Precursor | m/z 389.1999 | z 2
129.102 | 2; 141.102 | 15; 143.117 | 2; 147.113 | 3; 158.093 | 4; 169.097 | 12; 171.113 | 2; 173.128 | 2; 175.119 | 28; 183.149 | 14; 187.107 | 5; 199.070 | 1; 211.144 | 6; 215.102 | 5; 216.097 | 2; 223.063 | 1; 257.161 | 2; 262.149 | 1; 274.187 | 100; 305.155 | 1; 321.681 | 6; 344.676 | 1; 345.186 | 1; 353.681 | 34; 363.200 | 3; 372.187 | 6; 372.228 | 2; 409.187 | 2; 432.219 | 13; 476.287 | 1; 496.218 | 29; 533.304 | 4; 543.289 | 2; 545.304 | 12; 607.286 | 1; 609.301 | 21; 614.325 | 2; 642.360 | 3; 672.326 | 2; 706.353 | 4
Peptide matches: {"APISM(ox)SR": "confident"}
Monoisotopic mass: 776.3851 Da
Bonds covered: 6 of 6
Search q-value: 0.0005
Peaks accounted for: y6++ 353.68, y4 496.22, y1 175.12, y5 609.30, a2 141.10, internal PI-CO 183.15, y4-CH4SO 432.22, y5-CH4SO 545.30, b2 169.10, internal PI 211.14, y6-CH4SO++ 321.68, y1-NH3 158.09, y6 706.35, y6-CH4SO 642.36, y3 409.19, y6-H2O++ 344.68, y3-CH4SO 345.19, y5++ 305.16, y2 262.15

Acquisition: In terms of species, the sample is from Marchantia polymorpha. Sample details: run type: fraction series; material: thallus with rhizoids; pooled conditions: Tak-1, Tak-2, Mpfer-1, Mpmri-1; extract: strong cation exchange fractionation; fraction: SCX fraction 6. The sample was digested using trypsin. Instrument: Q Exactive Plus (fragmentation by HCD).